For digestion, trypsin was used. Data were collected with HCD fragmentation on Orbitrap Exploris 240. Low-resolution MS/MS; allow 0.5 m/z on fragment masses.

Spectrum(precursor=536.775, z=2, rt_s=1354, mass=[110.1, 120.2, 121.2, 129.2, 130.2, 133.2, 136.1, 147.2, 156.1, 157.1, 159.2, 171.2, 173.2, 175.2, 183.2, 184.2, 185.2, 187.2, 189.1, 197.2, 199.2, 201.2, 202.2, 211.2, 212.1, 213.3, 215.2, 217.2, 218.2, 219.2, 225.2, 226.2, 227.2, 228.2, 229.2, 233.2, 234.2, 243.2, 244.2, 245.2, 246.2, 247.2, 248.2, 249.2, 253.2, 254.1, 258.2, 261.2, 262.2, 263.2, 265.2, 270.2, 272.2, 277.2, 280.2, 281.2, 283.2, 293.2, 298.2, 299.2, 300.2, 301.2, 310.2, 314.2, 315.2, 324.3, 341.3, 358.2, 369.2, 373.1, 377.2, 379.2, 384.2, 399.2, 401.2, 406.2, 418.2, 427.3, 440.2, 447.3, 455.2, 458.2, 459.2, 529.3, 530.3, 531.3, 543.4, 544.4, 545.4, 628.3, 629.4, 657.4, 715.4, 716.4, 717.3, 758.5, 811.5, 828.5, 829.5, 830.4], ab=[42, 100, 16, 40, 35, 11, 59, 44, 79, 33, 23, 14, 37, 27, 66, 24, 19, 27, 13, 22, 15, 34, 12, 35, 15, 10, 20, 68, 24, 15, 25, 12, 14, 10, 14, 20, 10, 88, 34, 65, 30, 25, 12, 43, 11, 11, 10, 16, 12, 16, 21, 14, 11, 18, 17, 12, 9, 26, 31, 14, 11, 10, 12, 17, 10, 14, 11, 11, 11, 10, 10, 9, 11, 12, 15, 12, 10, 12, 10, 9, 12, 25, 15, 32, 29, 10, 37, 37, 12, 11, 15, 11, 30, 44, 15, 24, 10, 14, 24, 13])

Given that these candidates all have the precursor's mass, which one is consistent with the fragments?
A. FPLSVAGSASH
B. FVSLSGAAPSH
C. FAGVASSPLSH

Answer: A
Matched b and y ions stand at 15 for A, 6 for B and 9 for C.

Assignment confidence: 99%
Ions assigned:
156.1: y1
243.2: y2
314.2: y3
401.2: y4
458.2: y5
529.3: y6
628.3: y7
715.4: y8
828.5: y9
245.2: b2
544.4: b5
225.2: y2-H2O
227.2: b2-H2O
427.3: b4-H2O
217.2: a2
110.1: imm(H)
545.4: b5 iso1